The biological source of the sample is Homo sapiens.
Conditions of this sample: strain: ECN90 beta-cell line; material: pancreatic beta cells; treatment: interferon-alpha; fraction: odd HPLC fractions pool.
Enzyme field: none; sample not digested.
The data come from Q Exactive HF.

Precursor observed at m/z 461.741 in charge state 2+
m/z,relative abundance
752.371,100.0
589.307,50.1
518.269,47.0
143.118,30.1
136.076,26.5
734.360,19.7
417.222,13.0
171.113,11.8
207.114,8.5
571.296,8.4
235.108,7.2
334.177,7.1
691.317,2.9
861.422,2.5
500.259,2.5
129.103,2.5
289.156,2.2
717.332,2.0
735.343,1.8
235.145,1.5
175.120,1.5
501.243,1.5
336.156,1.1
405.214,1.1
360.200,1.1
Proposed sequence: AVYATGNAR (prob. 99%)
Modifications: none
Chemical formula: C39H63N13O13
Matched intensity: 96%
Bonds covered: 6 of 8
From protein: Hydroxymethylglutaryl-CoA synthase, cytoplasmic (HMGCS1, Q01581)
Organism: Homo sapiens
Annotated peaks:
| m/z | ion |
|---|---|
| 136.08 | Imm-Y |
| 143.12 | a2 |
| 171.11 | b2 |
| 175.12 | y1 |
| 207.11 | int(YA-CO) |
| 235.11 | int(YA) |
| 334.18 | b3 |
| 336.16 | int(YAT) |
| 360.20 | y3 |
| 405.21 | b4 |
| 417.22 | y4 |
| 500.26 | y5-H2O |
| 501.24 | y5-NH3 |
| 518.27 | y5 |
| 571.30 | y6-H2O |
| 589.31 | y6 |
| 734.36 | y7-H2O |
| 735.34 | y7-NH3 |
| 752.37 | y7 |